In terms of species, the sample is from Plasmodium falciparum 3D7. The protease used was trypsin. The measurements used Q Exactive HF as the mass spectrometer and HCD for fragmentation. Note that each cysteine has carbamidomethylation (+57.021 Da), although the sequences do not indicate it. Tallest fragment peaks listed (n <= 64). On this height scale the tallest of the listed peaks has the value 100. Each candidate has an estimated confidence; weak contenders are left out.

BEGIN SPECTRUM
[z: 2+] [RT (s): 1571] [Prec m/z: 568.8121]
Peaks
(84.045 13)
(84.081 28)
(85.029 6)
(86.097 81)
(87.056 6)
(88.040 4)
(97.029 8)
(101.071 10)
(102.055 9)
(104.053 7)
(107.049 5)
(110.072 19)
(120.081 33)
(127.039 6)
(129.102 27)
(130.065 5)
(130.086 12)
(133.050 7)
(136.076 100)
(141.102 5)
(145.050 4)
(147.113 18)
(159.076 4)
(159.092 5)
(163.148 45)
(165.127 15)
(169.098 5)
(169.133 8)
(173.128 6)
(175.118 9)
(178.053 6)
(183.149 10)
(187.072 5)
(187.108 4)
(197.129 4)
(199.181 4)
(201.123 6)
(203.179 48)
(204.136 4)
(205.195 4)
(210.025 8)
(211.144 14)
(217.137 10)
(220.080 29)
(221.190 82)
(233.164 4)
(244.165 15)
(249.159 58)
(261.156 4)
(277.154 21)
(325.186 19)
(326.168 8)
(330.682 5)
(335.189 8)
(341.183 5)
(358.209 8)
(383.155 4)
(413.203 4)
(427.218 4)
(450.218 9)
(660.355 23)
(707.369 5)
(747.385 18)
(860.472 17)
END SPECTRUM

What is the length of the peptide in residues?
The peptide has 10 residues.

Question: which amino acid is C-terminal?
Residue: lysine (K).

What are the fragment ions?
- y(1) +K, 147.113
- y(3) +TS, 335.189
- y(4) +D, 450.218
- y(6) +PI, 660.355
- y(6)^2, 330.682
- y(7) +S, 747.385
- y(8) +L, 860.472
- b(2) +YL, 277.154
- y(1)-H2O, 129.102
- y(1)-NH3, 130.086
- a(2), 249.159
- PID internal, 326.168
- SPID internal, 413.203
- PIDT internal, 427.218
- immonium K-NH3, 84.081
- immonium L/I, 86.097
- immonium D, 88.040
- immonium Y, 136.076

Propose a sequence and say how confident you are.
#1 YLLSPIDTSK (0.99)

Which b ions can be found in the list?
b2.

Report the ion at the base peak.
m/z 136.076 is labelled immonium Y, which refers to the immonium ion of tyrosine.

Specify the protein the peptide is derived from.
EH domain-containing protein (PF3D7_0304200, Q9NLB8), residues 443 to 452.

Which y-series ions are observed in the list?
y1, y3, y4, y6, y7 and y8.